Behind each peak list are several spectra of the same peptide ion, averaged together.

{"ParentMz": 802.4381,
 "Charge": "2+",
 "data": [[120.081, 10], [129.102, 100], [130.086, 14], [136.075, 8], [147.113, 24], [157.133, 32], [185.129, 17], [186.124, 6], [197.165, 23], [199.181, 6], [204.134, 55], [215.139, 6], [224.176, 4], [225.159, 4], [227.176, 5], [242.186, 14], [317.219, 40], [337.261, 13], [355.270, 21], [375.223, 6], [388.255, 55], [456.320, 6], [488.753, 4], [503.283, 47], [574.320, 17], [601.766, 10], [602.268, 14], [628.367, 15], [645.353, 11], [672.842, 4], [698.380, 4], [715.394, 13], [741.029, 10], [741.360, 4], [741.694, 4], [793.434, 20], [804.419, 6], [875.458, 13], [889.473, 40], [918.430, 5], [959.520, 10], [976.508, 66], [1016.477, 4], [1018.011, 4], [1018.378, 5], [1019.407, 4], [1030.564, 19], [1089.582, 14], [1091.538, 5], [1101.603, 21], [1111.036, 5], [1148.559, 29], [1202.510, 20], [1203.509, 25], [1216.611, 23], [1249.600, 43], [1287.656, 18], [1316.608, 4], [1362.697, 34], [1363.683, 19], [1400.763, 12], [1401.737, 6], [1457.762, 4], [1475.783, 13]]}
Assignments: y1 at 147.113 | y2 at 204.134 | y3 at 317.219 | y4 at 388.255 | y5 at 503.283 | y6 at 574.320 | y7 at 645.353 | y9 at 889.473 | y10 at 976.508 | y10 2+ at 488.753 | y11 at 1091.538 | y12 at 1148.559 | y13 at 1249.600 | y14 at 1362.697 | y15 at 1475.783 | b2 at 242.186 | b3 at 355.270 | b4 at 456.320 | b6 at 628.367 | b7 at 715.394 | b9 at 959.520 | b10 at 1030.564 | b11 at 1101.603 | b12 at 1216.611 | b13 at 1287.656 | b15 at 1457.762 | y1-H2O at 129.102 | y1-NH3 at 130.086 | y2-H2O at 186.124 | y14-H2O 2+ at 672.842 | b2-H2O at 224.176 | b2-NH3 at 225.159 | b3-H2O at 337.261 | b7-NH3 at 698.380 | precursor-H2O 2+ at 793.434 | internal-AL-CO at 157.133 | internal-AL at 185.129 | internal-LL-CO at 199.181 | internal-LT at 215.139 | internal-LL at 227.176 | Imm-F at 120.081 | y14 isotope at 1363.683
Candidate sequences:
1. KLLTGDSPFAAN[+0.9840]ALGK: very strong, 99%
Modifications: deamidation on N12 | Formula: C72H118N18O23 | Matched intensity: 82% | Protein: Protein/nucleic acid deglycase 1 (hchA, P31658) | Protein positions: 256-271 | Species: Escherichia coli

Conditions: Biological source: Escherichia coli. MS2 fragmentation method: HCD.